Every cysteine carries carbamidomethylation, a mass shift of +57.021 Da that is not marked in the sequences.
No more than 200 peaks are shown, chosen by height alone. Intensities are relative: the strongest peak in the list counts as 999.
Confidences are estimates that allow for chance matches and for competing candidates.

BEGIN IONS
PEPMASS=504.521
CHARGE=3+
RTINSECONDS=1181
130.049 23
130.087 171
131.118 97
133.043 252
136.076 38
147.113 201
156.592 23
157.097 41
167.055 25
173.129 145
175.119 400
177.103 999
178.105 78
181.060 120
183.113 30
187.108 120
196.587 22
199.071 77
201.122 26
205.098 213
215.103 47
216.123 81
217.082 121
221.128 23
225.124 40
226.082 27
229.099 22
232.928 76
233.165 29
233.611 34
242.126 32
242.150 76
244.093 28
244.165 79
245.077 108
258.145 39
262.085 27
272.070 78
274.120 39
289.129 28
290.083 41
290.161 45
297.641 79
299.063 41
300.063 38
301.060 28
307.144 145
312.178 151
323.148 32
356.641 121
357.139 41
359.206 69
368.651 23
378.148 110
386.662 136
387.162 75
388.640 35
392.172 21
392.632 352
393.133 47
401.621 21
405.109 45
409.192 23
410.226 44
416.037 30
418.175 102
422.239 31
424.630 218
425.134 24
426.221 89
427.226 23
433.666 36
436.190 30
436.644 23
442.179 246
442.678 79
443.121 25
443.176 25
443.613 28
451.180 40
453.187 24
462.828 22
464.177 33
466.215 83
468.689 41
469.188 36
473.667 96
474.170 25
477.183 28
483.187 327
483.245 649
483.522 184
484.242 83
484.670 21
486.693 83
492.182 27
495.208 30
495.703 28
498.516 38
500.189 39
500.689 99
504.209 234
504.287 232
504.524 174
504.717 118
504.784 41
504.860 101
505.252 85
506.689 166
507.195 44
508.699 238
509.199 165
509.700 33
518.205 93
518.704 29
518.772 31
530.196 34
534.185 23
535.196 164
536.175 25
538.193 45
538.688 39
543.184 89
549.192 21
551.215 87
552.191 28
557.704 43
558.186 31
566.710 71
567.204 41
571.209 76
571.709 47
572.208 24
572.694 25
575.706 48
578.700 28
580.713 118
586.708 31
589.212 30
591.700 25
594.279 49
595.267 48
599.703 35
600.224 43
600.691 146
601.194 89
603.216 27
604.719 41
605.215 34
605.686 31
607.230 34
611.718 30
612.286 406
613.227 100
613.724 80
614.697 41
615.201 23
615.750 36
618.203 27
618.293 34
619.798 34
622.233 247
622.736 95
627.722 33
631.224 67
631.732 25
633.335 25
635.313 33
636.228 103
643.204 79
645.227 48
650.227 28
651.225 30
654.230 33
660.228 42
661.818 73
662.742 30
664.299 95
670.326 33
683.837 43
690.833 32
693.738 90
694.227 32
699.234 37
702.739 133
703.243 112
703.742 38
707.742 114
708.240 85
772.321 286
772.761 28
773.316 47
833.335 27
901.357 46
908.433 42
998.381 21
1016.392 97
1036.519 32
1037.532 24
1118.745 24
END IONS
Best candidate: GFM[+15.9949]TNGADIDECK plus a calcium ion in place of two protons (+37.947 Da), site not determined (confidence 75%)
What each peak is: y(1)-NH3+ = 130.087, immonium C(cam) = 133.043, y(1)+ = 147.113, a(2)+ = 177.103, a(2)+ iso1 = 178.105, b(2)+ = 205.098, y(2)+ = 307.144, internal-DEC = 405.109, y(3)-H2O+ = 418.175, y(3)+ = 436.190, b(4)+ = 453.187, p-CH4SO+++ = 483.187, p-CH4SO+++ iso1 = 483.522, p-H2O+++ = 498.516, p+++ = 504.524, p+++ iso1 = 504.860, y(9)++ = 530.196, y(4)-NH3+ = 534.185, y(4)+ = 551.215, y(10)++ = 580.713, y(11)-CH4SO++ = 622.233, y(11)-CH4SO++ iso1 = 622.736, y(11)-H2O++ = 645.227, y(11)++ = 654.230, y(5)+ = 664.299

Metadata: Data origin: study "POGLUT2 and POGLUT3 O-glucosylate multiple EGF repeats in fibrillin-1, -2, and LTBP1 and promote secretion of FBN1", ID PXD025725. The analysed material came from Homo sapiens. Experimental condition: strain: HEK293T; material: recombinant protein purified from conditioned medium; genotype: wild type; protein: FBN1 C-terminal fragment. Digest: trypsin. MS instrument: Q Exactive | fragmentation: HCD.